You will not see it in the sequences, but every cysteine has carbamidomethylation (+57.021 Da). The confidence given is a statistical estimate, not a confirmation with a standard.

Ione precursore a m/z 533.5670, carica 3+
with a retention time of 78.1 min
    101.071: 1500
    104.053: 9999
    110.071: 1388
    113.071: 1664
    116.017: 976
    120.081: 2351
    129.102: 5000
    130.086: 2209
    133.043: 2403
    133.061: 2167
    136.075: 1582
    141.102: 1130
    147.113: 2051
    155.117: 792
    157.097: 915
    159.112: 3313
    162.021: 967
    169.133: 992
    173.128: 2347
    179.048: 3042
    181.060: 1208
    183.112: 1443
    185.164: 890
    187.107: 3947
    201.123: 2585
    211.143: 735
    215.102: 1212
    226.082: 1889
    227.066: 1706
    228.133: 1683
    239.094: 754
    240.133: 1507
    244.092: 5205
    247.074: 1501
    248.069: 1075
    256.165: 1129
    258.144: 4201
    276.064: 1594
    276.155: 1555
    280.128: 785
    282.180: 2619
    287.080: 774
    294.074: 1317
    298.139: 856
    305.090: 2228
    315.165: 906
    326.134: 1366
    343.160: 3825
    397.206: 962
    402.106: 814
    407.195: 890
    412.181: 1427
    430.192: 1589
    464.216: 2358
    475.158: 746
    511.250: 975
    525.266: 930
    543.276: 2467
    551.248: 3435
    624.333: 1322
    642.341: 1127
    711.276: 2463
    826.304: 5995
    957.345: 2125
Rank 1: LSVQDVMDCSGMEK 99%
Mods: only the fixed ones
Chemical formula: C63H107N17O25S3
Precursor error: +0.3 ppm
Explained intensity: 71%
Cleavages seen: 10 of 13
Residues whose order the peaks leave open: L1-S2, V3-D5
Fragment matches:
101.07	imm(Q)
104.05	imm(M)
129.10	y1-H2O
130.09	y1-NH3
133.04	imm(C(cam))
147.11	y1
159.11	int SV-CO
173.13	a2
183.11	b2-H2O
187.11	int SV
201.12	b2
215.10	int DV
228.13	int VQ
244.09	int QD
247.07	int MD
248.07	int CS
258.14	y2-H2O
276.06	int DC
276.16	y2
282.18	b3-H2O
287.08	int CSG-H2O
305.09	int CSG
315.17	int SVQ
343.16	int VQD
407.20	y3
430.19	int SVQD
464.22	y4
525.27	b5-H2O
543.28	b5
551.25	y5
624.33	b6-H2O
642.34	b6
711.28	y6
826.30	y7
957.35	y8

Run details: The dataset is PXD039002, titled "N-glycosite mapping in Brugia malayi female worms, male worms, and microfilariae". The sample derives from Brugia malayi. Sample details: material: microfilariae; time: microfilariae; treatment: PNGase F deglycosylation in 18O water; extract: total tryptic peptides (no enrichment). The digest was prepared with trypsin. Precursors were fragmented using HCD; instrument: Q Exactive.